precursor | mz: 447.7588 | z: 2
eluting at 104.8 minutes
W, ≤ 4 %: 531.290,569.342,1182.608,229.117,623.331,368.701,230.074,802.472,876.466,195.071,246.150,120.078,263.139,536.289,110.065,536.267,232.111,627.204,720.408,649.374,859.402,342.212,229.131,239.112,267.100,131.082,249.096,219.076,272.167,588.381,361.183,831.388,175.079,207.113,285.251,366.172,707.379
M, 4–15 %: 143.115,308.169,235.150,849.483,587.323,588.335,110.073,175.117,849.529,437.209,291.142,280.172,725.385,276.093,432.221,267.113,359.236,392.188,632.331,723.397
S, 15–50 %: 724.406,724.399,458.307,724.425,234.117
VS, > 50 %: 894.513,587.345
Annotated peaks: y1 +R at 175.117; y2 +A at 246.150; y3 +L at 359.236; y4 +V at 458.307; y5 +E at 587.345; y6 +H at 724.406; b2 +[+57.0215]-LH at 308.169; b3 +E at 437.209; b4 +V at 536.289; b5 +L at 649.374; b6 +A at 720.408; y2-NH3 at 229.131; y3-NH3 at 342.212; y5-H2O at 569.342; y6-NH3 at 707.379; a1 at 143.115; a2 at 280.172; precursor at 894.513; int. HEV at 366.172; immonium H at 110.073
Putative peptide: [+57.0215]-LHEVLAR, medium, 80%
Observed mass: 893.503 Da

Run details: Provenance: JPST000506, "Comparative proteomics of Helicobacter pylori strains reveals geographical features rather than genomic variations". The proteins were cleaved with trypsin.